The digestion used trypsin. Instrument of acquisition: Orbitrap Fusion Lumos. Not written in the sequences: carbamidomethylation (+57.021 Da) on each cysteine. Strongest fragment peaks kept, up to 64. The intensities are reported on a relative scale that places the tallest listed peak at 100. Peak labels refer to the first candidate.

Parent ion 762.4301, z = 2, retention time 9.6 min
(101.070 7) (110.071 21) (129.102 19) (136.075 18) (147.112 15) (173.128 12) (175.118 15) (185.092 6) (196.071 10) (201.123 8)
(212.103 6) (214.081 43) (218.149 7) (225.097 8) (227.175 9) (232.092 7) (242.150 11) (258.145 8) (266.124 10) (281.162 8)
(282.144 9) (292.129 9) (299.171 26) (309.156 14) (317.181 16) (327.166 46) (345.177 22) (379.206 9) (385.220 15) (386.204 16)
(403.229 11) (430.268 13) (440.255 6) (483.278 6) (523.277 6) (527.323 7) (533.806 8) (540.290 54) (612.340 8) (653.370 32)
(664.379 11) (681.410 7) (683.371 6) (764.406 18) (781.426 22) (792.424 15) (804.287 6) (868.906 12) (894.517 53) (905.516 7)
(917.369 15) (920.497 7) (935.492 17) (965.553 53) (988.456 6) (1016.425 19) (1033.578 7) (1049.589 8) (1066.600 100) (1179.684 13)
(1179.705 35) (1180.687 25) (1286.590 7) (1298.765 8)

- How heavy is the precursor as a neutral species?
  1522.846 Da [(m/z − 1.00728) × 2].

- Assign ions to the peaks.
  147.112: y(1)+ | 403.229: y(3)+ | 540.290: y(4)+ | 653.370: y(5)+ | 781.426: y(6)+ | 894.517: y(7)+ | 965.553: y(8)+ | 483.278: y(8)++ | 1066.600: y(9)+ | 533.806: y(9)++ | 1179.684: y(10)+ | 232.092: b(3)+ | 345.177: b(4)+ | 129.102: y(1)-H2O+ | 258.145: y(2)-NH3+ | 385.220: y(3)-H2O+ | 386.204: y(3)-NH3+ | 764.406: y(6)-NH3+ | 1049.589: y(9)-NH3+ | 214.081: b(3)-H2O+ | 327.166: b(4)-H2O+ | 440.255: b(5)-H2O+ | 612.340: b(7)-H2O+ | 317.181: a(4)+ | 173.128: internal-SI-CO | 201.123: internal-SI | 227.175: internal-IL | 242.150: internal-LQ | 266.124: internal-HQ | 379.206: internal-QLH | 101.070: Q immonium | 110.071: H immonium

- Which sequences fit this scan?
    GSSILTALQLHQQK - 0.99

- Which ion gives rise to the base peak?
  m/z 1066.600 is y(9)+: the last 9 residues (TALQLHQQK), charge 1+.

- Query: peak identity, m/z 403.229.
  For m/z 403.229, the assignment is y(3)+: the last 3 residues (QQK), charge 1+.

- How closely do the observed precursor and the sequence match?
  The m/z calculates to 762.4306, so the error is -0.7 ppm.